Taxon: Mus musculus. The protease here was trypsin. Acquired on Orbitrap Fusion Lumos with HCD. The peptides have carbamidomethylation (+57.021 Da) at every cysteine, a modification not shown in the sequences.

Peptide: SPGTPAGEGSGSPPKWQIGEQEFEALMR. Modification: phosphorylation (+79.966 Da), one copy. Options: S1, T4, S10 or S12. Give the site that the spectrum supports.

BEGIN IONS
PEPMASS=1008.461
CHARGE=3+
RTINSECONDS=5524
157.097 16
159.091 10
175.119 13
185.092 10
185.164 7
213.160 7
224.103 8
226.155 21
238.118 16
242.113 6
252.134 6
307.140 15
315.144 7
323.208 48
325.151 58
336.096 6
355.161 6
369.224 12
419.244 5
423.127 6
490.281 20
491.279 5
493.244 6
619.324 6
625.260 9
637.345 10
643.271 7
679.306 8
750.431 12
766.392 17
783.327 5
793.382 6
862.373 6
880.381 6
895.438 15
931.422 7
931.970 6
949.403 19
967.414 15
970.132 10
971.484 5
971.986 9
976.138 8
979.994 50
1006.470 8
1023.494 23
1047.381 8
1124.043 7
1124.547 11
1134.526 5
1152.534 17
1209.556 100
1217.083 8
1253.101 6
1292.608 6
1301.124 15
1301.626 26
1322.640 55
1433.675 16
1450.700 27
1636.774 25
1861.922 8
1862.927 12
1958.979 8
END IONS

The residue carrying it is T4: SPGT(+79.97)PAGEGSGSPPKWQIGEQEFEALMR. The evidence from b2 at 185.092 and b3 at 242.113 fits T4 and not S1. Ion evidence (y20^2 at 1124.043, y22^2 at 1217.083 and y24^2 at 1301.124) fits T4, not S10. What is seen for y20^2 at 1124.043, y22^2 at 1217.083 and y24^2 at 1301.124 fits T4 and does not fit S12.

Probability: 0.95
Runners-up: S(+79.97)PGTPAGEGSGSPPKWQIGEQEFEALMR - 0.05
Fragment assignments (first sequence): 157.097 [a2] | 159.091 [immonium W] | 175.119 [y1] | 185.092 [b2] | 224.103 [b3-H2O] | 226.155 [int(PK)] | 242.113 [b3] | 315.144 [int(WQ)] | 323.208 [int(PPK)] | 325.151 [b4-H3PO4] | 336.096 [int(PGT(+79.97))] | 355.161 [int(PAGE)] | 419.244 [y3] | 423.127 [b4] | 490.281 [y4] | 493.244 [b6-H3PO4] | 619.324 [y5] | 637.345 [int(PPKWQ)] | 679.306 [b8-H3PO4] | 750.431 [int(PPKWQI)] | 766.392 [y6] | 880.381 [b11-H3PO4] | 895.438 [y7] | 967.414 [b12-H3PO4] | 971.484 [y16-NH3^2] | 971.986 [y16-NH3^2 isotope] | 979.994 [y16^2] | 1006.470 [y8-NH3] | 1023.494 [y8] | 1047.381 [b12-H2O] | 1124.043 [y20^2] | 1124.547 [y20^2 isotope] | 1134.526 [y9-H2O] | 1152.534 [y9] | 1209.556 [y10] | 1217.083 [y22^2] | 1292.608 [y24-NH3^2] | 1301.124 [y24^2] | 1301.626 [y24^2 isotope] | 1322.640 [y11] | 1433.675 [y12-NH3] | 1450.700 [y12] | 1636.774 [y13] | 1861.922 [y15] | 1862.927 [y15 isotope] | 1958.979 [y16]